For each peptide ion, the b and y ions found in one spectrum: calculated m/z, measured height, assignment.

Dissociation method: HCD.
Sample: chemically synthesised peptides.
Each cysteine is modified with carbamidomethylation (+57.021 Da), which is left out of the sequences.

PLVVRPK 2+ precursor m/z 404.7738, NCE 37
147.113  94 y1
211.144  35 b2
244.166  49 y2
499.335  29 y4
598.404  100 y5
711.488  76 y6

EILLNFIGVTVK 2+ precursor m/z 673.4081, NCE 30
147.113  15 y1
243.134  68 b2
246.181  4 y2
347.229  22 y3
356.218  31 b3
446.297  5 y4
503.319  47 y5
616.403  38 y6
763.471  36 y7
877.514  100 y8
990.598  57 y9
1103.682  52 y10

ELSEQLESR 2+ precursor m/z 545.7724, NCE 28
175.119  7 y1
243.134  25 b2
262.151  33 y2
316.672  6 y5 2+
330.166  3 b3
381.193  4 y6 2+
391.194  53 y3
424.709  18 y7 2+
459.209  3 b4
481.251  6 y8 2+
504.278  63 y4
587.267  3 b5
632.336  61 y5
700.351  2 b6
761.379  24 y6
848.411  100 y7
961.495  2 y8

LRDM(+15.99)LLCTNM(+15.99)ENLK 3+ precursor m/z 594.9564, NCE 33
147.113  14 y1
260.197  4 y2
266.631  11 b4 2+
270.192  2 b2
323.173  8 b5 2+
374.240  9 y3
379.715  3 b6 2+
382.684  3 y6 2+
385.219  5 b3
433.208  2 y7 2+
459.730  2 b7 2+
503.282  10 y4
513.223  4 y8 2+
532.255  43 b4
645.339  100 b5
650.318  13 y5
758.423  40 b6
764.361  19 y6
865.408  24 y7
918.454  6 b7
1019.501  1 b8
1025.439  25 y8
1138.523  2 y9

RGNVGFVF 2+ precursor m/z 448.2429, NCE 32
166.086  60 y1
214.124  1 b4 2+
214.130  1 b2
242.635  4 b5 2+
265.155  10 y2
328.173  5 b3
427.241  4 b4
484.263  45 b5
631.331  100 b6
730.399  27 b7

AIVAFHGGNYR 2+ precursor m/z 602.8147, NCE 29
175.119  27 y1
185.128  100 b2
284.197  38 b3
352.167  6 y6 2+
355.234  6 b4
425.701  13 y7 2+
510.754  82 y9 2+
566.268  16 y5
567.296  4 y10 2+
703.327  19 y6
850.395  15 y7

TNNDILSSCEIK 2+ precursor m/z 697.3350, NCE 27
147.113  10 y1
216.098  42 b2
260.197  7 y2
330.141  7 b3
389.239  3 y3
418.713  1 y7 2+
445.168  40 b4
475.255  1 y8 2+
549.270  8 y4
558.252  13 b5
589.790  1 y10 2+
636.302  24 y5
646.811  1 y11 2+
671.336  5 b6
723.334  76 y6
758.368  1 b7
836.418  100 y7
845.400  1 b8
949.502  27 y8
1064.529  18 y9
1134.473  1 b10
1178.572  31 y10
1247.557  1 b11
1292.615  1 y11

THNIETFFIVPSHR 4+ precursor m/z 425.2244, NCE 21
175.119  2 y1
236.810  1 y6 3+
239.114  10 b2
248.635  28 y4 2+
285.833  8 y7 3+
298.169  13 y5 2+
312.178  2 y2
334.855  8 y8 3+
348.669  5 b6 2+
353.157  11 b3
354.711  6 y6 2+
368.538  2 y9 3+
399.210  16 y3
422.203  2 b7 2+
428.245  28 y7 2+
466.241  26 b4
495.738  1 b8 2+
496.263  100 y4
501.780  10 y8 2+
552.303  8 y9 2+
595.331  25 y5
696.331  16 b6
708.415  13 y6
843.400  5 b7
855.484  7 y7
990.468  2 b8

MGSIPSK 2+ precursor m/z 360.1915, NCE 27
147.113  8 y1
189.069  10 b2
234.145  7 y2
276.101  5 b3
331.198  100 y3
389.185  1 b4
444.282  6 y4
531.314  11 y5
588.335  88 y6

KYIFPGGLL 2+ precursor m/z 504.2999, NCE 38
132.102  100 y1
245.186  15 y2
292.166  8 b2
325.189  66 b5 2+
353.700  4 b6 2+
405.250  21 b3
456.282  30 y5
552.318  68 b4
603.350  7 y6
706.392  5 b6
763.414  60 b7
876.498  11 b8

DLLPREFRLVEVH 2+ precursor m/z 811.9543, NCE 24
156.077  15 y1
229.118  2 b2
255.145  3 y2
641.357  7 y10 2+
684.885  20 b11 2+
724.399  5 b6
734.420  18 b12 2+
754.441  100 y12 2+
899.510  3 y7